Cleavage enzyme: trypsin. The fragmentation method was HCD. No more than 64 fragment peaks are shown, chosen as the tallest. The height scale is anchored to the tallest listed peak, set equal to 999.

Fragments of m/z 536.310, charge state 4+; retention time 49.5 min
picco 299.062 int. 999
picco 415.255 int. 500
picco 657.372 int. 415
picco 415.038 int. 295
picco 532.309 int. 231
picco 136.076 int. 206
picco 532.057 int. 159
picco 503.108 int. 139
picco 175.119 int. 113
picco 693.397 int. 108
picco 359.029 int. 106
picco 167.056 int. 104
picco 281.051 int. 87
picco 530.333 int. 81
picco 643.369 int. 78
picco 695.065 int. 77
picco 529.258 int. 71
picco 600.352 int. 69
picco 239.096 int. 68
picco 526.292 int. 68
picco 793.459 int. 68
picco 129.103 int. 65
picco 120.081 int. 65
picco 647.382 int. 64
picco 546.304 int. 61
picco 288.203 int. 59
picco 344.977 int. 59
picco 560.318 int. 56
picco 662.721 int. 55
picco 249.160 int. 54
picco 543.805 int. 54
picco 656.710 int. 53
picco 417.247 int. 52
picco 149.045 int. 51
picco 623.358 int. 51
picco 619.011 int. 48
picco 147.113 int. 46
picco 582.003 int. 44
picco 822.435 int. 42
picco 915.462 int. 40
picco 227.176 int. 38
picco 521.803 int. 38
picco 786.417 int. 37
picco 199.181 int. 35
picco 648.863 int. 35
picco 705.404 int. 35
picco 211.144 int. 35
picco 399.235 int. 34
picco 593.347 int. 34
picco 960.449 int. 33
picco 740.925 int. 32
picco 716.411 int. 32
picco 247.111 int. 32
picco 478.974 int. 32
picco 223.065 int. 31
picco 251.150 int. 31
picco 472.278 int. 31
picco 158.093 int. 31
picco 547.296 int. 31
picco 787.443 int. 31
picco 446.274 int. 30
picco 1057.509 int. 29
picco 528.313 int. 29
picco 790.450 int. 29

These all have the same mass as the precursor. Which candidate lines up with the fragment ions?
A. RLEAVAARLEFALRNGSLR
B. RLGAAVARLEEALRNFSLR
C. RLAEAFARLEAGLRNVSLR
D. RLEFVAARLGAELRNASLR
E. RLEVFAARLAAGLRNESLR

D; RLEFVAARLGAELRNASLR.

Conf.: highly likely
Peak identities: [(120.081, "imm. F"), (158.093, "y1-NH3"), (175.119, "y1"), (288.203, "y2"), (399.235, "b3"), (415.255, "y7++"), (446.274, "y4"), (472.278, "b8++"), (528.313, "b14+++"), (532.057, "precursor-NH3++++"), (532.309, "precursor-NH3++++ iso1"), (543.805, "y10++"), (546.304, "b4"), (560.318, "y5"), (582.003, "y16+++"), (600.352, "y11++"), (619.011, "b17+++"), (648.863, "b12-NH3++"), (656.710, "b18+++"), (657.372, "b12++"), (662.721, "y18+++"), (705.404, "b13-NH3++"), (716.411, "b6"), (740.925, "y14-NH3++"), (787.443, "b7"), (790.450, "y15-NH3++")]